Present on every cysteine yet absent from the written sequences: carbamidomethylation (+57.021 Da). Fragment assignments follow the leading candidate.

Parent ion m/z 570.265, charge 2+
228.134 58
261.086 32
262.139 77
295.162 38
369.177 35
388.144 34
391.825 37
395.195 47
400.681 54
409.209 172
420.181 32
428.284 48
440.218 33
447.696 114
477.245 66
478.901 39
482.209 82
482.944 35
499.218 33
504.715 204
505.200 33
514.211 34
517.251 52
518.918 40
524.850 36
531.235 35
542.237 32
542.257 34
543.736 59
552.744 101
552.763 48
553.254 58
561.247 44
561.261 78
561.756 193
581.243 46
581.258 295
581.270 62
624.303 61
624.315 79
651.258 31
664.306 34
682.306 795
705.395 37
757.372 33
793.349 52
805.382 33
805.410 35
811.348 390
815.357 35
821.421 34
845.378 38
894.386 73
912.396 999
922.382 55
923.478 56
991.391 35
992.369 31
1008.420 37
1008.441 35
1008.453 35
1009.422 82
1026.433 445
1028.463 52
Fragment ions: [(912.396, "y8"), (682.306, "y6"), (1026.433, "y9"), (811.348, "y7"), (581.258, "y5"), (504.715, "y9-H2O²⁺"), (561.756, "precursor-NH3²⁺"), (409.209, "y3"), (447.696, "y8-H2O²⁺"), (561.261, "precursor-H2O²⁺"), (262.139, "y2"), (894.386, "y8-H2O"), (228.134, "b2"), (1008.420, "y9-H2O"), (440.218, "b4-H2O")]
Proposed sequence: LNTETGDFDK (confidence 99%)
Monoisotopic mass: 1138.5142 Da
Explained intensity: 64%
Residues whose order the peaks leave open: G6-D7, D9-K10

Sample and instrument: This one is from Candidatus Lokiarchaeum ossiferum. Recorded for this sample: material: formaldehyde-crosslinked cell lysate; treatment: IgG beads (control); extract: immunoprecipitation, on-bead digest. Enzymatic digestion was performed using trypsin. Source instrument: timsTOF HT.